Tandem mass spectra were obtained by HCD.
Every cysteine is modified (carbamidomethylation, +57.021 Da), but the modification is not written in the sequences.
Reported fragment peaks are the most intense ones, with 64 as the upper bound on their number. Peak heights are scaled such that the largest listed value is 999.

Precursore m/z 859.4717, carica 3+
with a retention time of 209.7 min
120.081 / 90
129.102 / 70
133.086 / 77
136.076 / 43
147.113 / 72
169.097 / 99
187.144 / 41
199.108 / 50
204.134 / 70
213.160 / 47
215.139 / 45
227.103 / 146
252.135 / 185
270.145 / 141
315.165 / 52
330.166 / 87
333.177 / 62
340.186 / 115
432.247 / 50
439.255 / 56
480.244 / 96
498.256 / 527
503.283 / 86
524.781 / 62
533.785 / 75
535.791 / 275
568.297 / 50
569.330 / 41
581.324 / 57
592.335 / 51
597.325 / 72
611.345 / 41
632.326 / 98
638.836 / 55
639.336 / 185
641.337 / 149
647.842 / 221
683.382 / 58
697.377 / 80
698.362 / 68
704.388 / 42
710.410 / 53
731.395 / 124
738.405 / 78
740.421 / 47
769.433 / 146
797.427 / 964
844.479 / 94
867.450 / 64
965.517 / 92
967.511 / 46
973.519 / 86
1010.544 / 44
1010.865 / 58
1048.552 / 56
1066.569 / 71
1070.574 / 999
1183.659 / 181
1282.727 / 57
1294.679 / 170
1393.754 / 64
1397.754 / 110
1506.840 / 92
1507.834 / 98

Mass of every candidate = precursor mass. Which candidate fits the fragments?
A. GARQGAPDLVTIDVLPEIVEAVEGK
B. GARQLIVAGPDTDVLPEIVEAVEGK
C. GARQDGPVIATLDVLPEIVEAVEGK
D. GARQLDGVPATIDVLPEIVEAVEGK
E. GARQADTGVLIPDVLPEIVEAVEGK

D = GARQLDGVPATIDVLPEIVEAVEGK. Matched b and y ions per candidate: 23 for A, 20 for B, 23 for C, 26 for D and 20 for E.

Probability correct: 0.99
Labelled peaks: y10 1070.574; b8 797.427; PATID internal 498.256; y10^2 535.791; b13^2 647.842; PEIVEA internal 639.336; PAT-18 internal 252.135; y11 1183.659; b13 1294.679; b6 641.337; PE internal 227.103; a8 769.433; PAT internal 270.145; y7 731.395; LPE internal 340.186; y13 1397.754; PA internal 169.097; y6 632.326; b15 isotope 1507.834; y8 844.479; b10 965.517; b15 1506.840; TID internal 330.166; y5 503.283; y9 973.519; b14^2 697.377; b11^2 533.785; PATIDV internal 597.325; y1 147.113; b11 1066.569; y1-18 129.102; y2 204.134; b7 698.362; b14 1393.754; b11-18^2 524.781; y3 333.177; b12-18^2 581.324; y12 1282.727; b11-18 1048.552; VLPE internal 439.255; b13-18^2 638.836; y3-18 315.165; y11^2 592.335; PE-28 internal 199.108; y4 432.247; PEIVE internal 568.297; VL internal 213.160; TI internal 215.139; TI-28 internal 187.144